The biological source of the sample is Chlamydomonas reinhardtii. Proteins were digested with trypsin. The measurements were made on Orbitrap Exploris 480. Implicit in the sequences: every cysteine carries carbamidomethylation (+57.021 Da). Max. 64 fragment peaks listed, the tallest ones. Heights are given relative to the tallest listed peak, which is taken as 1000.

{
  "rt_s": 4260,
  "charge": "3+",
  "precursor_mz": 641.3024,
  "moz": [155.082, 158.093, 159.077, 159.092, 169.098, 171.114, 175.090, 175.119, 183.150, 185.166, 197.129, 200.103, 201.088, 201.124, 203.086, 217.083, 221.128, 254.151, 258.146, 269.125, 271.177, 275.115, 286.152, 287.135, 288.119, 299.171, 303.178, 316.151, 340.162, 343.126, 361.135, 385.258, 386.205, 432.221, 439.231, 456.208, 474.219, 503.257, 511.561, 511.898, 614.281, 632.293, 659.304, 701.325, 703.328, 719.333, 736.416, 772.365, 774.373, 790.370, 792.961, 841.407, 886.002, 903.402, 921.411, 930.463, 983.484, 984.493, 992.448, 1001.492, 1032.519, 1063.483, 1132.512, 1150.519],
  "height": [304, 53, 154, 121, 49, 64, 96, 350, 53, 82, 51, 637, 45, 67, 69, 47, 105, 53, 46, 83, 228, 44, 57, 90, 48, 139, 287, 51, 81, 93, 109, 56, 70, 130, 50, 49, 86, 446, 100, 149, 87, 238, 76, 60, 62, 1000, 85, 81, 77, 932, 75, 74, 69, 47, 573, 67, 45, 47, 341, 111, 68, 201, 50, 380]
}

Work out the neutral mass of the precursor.
M = (m/z − 1.00728) × 3 = 1920.885 Da.

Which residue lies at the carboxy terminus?
It is arginine (R).

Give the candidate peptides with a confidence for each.
GAAVSASDISAAMASEAEQR (almost certain, 99%)

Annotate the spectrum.
719.333 y6, 790.370 y7, 200.103 b3, 921.411 y8, 503.257 y4, 1150.519 y11, 175.119 y1, 992.448 y9, 303.178 y2, 271.177 a4, 1063.483 y10, 159.077 int(SA), 299.171 b4, 432.221 y3, 1001.492 b12, 361.135 int(SASD), 175.090 int(AM-CO), 772.365 y7-H2O, 659.304 b8, 841.407 b10-H2O, 386.205 b5, 203.086 int(AM), 201.124 int(IS), 930.463 b11, 171.114 int(AV), 701.325 y6-H2O, 286.152 y2-NH3, 158.093 y1-NH3, 316.151 int(SDI), 439.231 b6-H2O, 288.119 int(ASE), 217.083 int(SE), 984.493 b12-H2O 13C, 903.402 y8-H2O, 258.146 int(AVS), 201.088 int(EA), 983.484 b12-H2O

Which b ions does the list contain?
b3, b4, b5, b8, b11 and b12.

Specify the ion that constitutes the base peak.
m/z: 719.333 | Ion: y6 | Description: the last 6 residues (SEAEQR), charge 1+